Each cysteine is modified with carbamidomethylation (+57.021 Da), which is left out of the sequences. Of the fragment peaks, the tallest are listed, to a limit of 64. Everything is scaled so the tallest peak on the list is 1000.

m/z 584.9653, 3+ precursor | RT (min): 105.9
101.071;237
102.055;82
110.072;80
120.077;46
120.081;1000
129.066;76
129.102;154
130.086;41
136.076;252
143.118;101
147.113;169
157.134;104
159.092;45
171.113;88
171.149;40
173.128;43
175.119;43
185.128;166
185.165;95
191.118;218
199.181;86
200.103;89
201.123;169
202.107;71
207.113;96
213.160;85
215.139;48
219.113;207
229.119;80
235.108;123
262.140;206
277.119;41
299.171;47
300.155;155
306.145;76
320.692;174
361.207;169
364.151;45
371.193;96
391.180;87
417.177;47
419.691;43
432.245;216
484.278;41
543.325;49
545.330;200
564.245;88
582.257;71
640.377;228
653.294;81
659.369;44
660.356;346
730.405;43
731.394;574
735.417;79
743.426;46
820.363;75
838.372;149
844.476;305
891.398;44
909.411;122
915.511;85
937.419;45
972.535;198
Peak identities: y1 = 147.113; y2 = 262.140; y3 = 361.207; y4 = 432.245; y5 = 545.330; y6 = 660.356; y7 = 731.394; y8 = 844.476; y9 = 915.511; y10 = 972.535; b2 = 219.113; b3 = 306.145; b5 = 582.257; b6 = 653.294; b8 = 838.372; b9 = 909.411; y1-H2O = 129.102; y1-NH3 = 130.086; b5-H2O = 564.245; b8-H2O = 820.363; b9-H2O = 891.398; a2 = 191.118; internal-GA = 129.066; internal-AV-CO = 143.118; internal-AL-CO = 157.134; internal-AV = 171.113; internal-AL = 185.128; internal-AQ = 200.103; internal-N(+0.98)I-CO = 201.123; internal-SF-CO = 207.113; internal-N(+0.98)I = 229.119; internal-SF = 235.108; internal-FE = 277.119; internal-LAN(+0.98) = 300.155; internal-SFE = 364.151; internal-ALAN(+0.98) = 371.193; imm Q = 101.071; imm E = 102.055; imm F = 120.081
Peptide call: FASFEAQGALAN(+0.98)IAVDK (confidence 99%)
Modified residues: deamidation on N12; Calculated mass: 1751.8730 Da; Matched intensity: 77%; Observed mass: 1751.874 Da; Residues whose order the peaks leave open: F1-A2, F4-E5

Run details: organism=Homo sapiens. The study compares tyrosine phosphorylation signaling triggered by the related cytokines IL-2 and IL-15 in leukemic CD4+ T-cells. Triple SILAC-labelled Kit225 cells were left unstimulated, or stimulated with IL-2 or IL-15 for 5 min, then combined 1:1:1. Phosphotyrosine proteins were immunoprecipitated and gel-fractionated, with or without TiO2 phosphopeptide enrichment, in two biological replicates. Sample details: strain: Kit225; material: T-cells; silac mix: unstimulated (light), IL-2 5 min (medium), IL-15 5 min (heavy); method: triple SILAC, Q Exactive; extract: phosphotyrosine immunoprecipitation. For digestion, trypsin was used. Peptide fragmentation: HCD.